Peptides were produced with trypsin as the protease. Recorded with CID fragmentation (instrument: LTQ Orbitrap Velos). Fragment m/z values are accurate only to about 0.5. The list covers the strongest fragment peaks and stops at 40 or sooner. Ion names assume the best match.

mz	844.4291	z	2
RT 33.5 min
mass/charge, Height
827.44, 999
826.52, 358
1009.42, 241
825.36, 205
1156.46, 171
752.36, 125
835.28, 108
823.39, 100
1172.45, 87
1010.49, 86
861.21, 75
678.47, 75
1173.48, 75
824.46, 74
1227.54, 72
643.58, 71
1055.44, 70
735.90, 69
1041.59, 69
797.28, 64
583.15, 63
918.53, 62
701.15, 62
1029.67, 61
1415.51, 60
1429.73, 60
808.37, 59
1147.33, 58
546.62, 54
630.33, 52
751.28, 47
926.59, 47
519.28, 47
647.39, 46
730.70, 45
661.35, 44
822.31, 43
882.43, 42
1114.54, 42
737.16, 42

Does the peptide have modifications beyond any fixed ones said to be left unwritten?
None.

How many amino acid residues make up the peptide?
Its length is 18 residues.

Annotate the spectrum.
752.36 = y15^2 | 827.44 = y8 | 835.28 = p-H2O^2 | 861.21 = b10 | 926.59 = y9 | 1041.59 = y10 | 1156.46 = y11 | 1227.54 = y12 | 1415.51 = y14

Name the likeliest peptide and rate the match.
AGGSSTADDVPAIQSAIK
Assignment confidence: firm, 99%
Could also be: none

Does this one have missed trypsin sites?
None.